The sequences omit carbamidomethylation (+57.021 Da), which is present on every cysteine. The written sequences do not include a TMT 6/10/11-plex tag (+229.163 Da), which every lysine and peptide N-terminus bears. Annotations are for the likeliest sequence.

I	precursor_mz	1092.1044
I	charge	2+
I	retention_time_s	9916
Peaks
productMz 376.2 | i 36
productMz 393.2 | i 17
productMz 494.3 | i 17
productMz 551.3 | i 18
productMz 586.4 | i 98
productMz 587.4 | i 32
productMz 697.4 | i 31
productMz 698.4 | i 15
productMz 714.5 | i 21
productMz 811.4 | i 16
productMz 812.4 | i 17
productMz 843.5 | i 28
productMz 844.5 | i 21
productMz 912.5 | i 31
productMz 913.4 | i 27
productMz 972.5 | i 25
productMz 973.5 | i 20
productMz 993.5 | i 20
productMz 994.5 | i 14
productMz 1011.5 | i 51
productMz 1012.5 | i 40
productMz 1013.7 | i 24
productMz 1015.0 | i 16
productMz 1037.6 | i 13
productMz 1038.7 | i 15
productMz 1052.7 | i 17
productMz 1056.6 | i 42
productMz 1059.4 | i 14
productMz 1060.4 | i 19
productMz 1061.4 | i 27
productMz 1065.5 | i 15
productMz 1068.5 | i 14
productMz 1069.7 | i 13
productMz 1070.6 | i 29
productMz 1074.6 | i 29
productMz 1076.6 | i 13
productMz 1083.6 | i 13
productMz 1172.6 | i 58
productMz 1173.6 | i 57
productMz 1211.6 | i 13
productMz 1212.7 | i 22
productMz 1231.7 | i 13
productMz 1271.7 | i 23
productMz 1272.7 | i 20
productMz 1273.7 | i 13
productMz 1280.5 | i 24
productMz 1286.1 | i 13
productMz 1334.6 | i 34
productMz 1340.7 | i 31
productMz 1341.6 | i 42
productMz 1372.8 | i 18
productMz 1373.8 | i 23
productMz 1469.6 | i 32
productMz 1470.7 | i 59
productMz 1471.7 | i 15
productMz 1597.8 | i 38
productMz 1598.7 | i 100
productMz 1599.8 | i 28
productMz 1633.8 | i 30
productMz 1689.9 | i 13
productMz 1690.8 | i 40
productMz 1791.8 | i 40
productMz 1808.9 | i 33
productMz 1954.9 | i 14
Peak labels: 376.2 -> y1; 586.4 -> y3; 714.5 -> y4; 843.5 -> y5; 972.5 -> y6; 1172.6 -> y8; 1271.7 -> y9; 1372.8 -> y10; 1689.9 -> y13; 393.2 -> b1; 494.3 -> b2; 551.3 -> b3; 811.4 -> b5; 912.5 -> b6; 1011.5 -> b7; 1211.6 -> b9; 1340.7 -> b10; 1469.6 -> b11; 1597.8 -> b12; 697.4 -> y4-NH3; 993.5 -> b7-H2O; 587.4 -> y3 isotope; 698.4 -> y4-NH3 isotope; 994.5 -> b7-H2O isotope; 1012.5 -> b7 isotope; 1272.7 -> y9 isotope
Candidate: YTGPYTVSLEEQPLK
Reliability: confident
Close rivals: none
Mods: only the fixed ones | Monoisotopic mass: 2182.1927 Da | Precursor error: +0.7 ppm | Explained intensity: 43% | Source protein: Desmoglein-3 (Dsg3, O35902) | Protein positions: 521-535 | Taxon: Mus musculus | Observed mass: 2182.194 Da | Residues whose order the peaks leave open: P4-Y5, S8-L9, P13-L14

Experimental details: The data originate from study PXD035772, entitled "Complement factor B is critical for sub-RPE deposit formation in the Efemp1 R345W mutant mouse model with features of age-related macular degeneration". The sample was prepared from Mus musculus. The study tests whether alternative complement pathway factor B (Cfb) is needed for sub-RPE deposit formation in Efemp1 R345W knock-in mice, a model with features of age-related macular degeneration. Eye proteomes from aged mice of different genotypes were compared by TMT11 multiplexed quantitative proteomics. All runs are fractions of one pooled labelled sample. Digestion protease: trypsin. Mass spectrometer: Orbitrap Fusion Lumos. Fragmentation method: CID. Fragment m/z values are accurate only to about 0.5.